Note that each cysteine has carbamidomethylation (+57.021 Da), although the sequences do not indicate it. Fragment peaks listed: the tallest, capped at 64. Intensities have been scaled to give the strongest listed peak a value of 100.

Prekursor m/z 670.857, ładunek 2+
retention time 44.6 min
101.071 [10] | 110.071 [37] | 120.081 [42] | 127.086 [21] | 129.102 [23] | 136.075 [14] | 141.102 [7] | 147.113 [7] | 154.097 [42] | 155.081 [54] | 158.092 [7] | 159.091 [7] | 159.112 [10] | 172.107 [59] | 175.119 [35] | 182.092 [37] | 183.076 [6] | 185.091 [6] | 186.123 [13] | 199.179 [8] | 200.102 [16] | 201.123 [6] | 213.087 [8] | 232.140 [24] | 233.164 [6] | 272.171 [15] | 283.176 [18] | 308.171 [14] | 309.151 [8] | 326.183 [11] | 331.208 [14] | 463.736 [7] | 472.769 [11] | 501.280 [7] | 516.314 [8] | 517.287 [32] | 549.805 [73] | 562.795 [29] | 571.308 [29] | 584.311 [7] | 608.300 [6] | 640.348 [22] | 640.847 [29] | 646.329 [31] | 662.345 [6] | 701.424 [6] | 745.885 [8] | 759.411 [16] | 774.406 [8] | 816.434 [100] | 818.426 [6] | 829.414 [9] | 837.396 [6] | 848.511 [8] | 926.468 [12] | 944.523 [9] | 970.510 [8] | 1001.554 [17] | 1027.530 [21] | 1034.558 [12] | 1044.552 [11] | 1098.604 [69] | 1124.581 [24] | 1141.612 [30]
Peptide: unassigned
Precursor neutral mass: 1339.699 Da

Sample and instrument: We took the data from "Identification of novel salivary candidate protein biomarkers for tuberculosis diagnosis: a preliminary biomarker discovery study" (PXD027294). The sample originates from Homo sapiens. Experimental condition: material: saliva. The enzyme used for digestion was trypsin. Recorded with HCD fragmentation (instrument: Q Exactive).